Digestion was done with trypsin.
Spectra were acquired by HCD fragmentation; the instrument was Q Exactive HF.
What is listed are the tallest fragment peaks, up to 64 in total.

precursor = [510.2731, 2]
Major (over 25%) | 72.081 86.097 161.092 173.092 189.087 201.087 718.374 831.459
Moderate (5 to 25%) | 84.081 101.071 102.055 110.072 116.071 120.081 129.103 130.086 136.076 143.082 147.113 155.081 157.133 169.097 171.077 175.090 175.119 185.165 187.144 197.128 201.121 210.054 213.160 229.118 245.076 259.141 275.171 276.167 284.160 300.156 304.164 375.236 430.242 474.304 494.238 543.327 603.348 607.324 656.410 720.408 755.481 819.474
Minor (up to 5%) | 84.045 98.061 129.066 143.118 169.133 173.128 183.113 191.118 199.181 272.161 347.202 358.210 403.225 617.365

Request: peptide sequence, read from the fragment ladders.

The neutral mass of the precursor (m/z 510.2731, 2+) is 1018.532 Da.

y series, C-terminal residue first, counted from water plus a proton (19.018):
y1 175.119: +156.101 = R
y2 276.167: +101.048 = T
y3 375.236: +99.069 = V
y4 474.304: +99.068 = V
y5 603.348: +129.044 = E
y6 718.374: +115.026 = perhaps D
y7 831.459: +113.085 = L/I
Whole peptide (MH+) minus the last y ion: 188.08 = a mass that would fit G + M, or S + T

Putting the steps together: <188.08>L<115.026>EVVTR. This is not a full sequence. Any L could be I.

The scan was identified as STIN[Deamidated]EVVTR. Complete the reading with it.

188.08: ST, 188.080 by calculation
115.026: N[Deamidated], 115.027 by calculation
Whole peptide: calculated 1018.529 Da, measured 1018.532.

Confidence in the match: 99%
Ion assignments: imm(L/I) 86.097 | y6 718.374 | imm(V) 72.081 | a2 161.092 | y7 831.459 | b2 189.087 | y1 175.119 | y5 603.348 | y4 474.304 | y3 375.236 | imm(E) 102.055 | internal-IN[Deamidated] 229.118 | b2-H2O 171.077 | y2 276.167 | y2-NH3 259.141 | b3-H2O 284.160 | internal-N[Deamidated]E 245.076 | imm(E-H2O) 84.045 | y3-NH3 358.210